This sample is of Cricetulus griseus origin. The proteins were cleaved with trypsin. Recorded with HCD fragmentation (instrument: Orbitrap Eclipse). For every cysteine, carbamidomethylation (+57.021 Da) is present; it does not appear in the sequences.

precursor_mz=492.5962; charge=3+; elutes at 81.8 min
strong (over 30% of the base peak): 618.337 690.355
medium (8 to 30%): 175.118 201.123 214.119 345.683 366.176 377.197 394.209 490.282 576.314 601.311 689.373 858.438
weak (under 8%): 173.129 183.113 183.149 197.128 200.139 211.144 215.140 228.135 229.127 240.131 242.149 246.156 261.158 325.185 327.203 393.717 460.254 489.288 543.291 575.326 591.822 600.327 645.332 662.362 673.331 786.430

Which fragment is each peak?
175.118 -> y_1; 246.156 -> y_2; 377.197 -> y_3; 490.282 -> y_4; 618.337 -> y_5; 689.373 -> y_6; 786.430 -> y_7; 393.717 -> y_7++; 366.176 -> b_3; 576.314 -> b_5; 690.355 -> b_6; 345.683 -> b_6++; 394.209 -> b_7++; 858.438 -> b_8; 229.127 -> y_2-NH3; 601.311 -> y_5-NH3; 673.331 -> b_6-NH3; 201.123 -> a_2; 662.362 -> a_6; 183.149 -> int. PI-CO; 200.139 -> int. IN-CO; 211.144 -> int. PI; 228.135 -> int. IN; 242.149 -> int. QL; 325.185 -> int. PIN

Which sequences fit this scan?
* DIHPINPAQLMAR - firm

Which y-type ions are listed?
y1, y2, y3, y4, y5, y6 and y7.